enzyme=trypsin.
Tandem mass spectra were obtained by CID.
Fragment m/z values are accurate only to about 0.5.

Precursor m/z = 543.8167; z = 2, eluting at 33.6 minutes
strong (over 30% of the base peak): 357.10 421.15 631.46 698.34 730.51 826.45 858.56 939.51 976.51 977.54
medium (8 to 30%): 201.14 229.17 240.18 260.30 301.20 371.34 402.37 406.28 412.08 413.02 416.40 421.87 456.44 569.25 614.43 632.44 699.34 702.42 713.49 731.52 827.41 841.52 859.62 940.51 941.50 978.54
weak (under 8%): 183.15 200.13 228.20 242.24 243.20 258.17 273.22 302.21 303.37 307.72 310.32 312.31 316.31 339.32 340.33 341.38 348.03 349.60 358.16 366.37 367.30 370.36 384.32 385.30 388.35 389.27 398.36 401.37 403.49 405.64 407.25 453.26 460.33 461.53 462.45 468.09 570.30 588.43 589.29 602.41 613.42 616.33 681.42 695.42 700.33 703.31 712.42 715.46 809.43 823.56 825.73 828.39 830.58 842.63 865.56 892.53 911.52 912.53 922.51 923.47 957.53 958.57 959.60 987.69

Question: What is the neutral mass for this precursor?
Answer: First m/z − 1.00728, then × 2: 1085.619 Da.

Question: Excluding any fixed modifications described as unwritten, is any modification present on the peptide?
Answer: No.

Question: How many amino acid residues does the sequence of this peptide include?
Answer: Length: 9 residues.

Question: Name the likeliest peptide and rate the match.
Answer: VEQVTNLRK (very likely)

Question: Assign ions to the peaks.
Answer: a2 = 201.14; b2 = 229.17; y2 = 303.37; b3 = 357.10; b3 isotope = 358.16; y3-H2O = 398.36; y3 = 416.40; y5-H2O = 613.42; y5-NH3 = 614.43; y5 = 631.46; y5 isotope = 632.44; y6-NH3 = 713.49; y6 = 730.51; y6 isotope = 731.52; y7-NH3 = 841.52; y7-NH3 isotope = 842.63; y7 = 858.56; y7 isotope = 859.62; b8-H2O = 922.51; y8 = 987.69

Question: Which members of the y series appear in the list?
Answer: y2, y3, y5, y6, y7 and y8.

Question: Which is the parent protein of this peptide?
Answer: Large ribosomal subunit protein uL10 (rplJ, Q6MJ05, Bdellovibrio bacteriovorus), residues 40 to 48.

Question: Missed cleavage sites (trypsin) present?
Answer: The count is 1, after R8.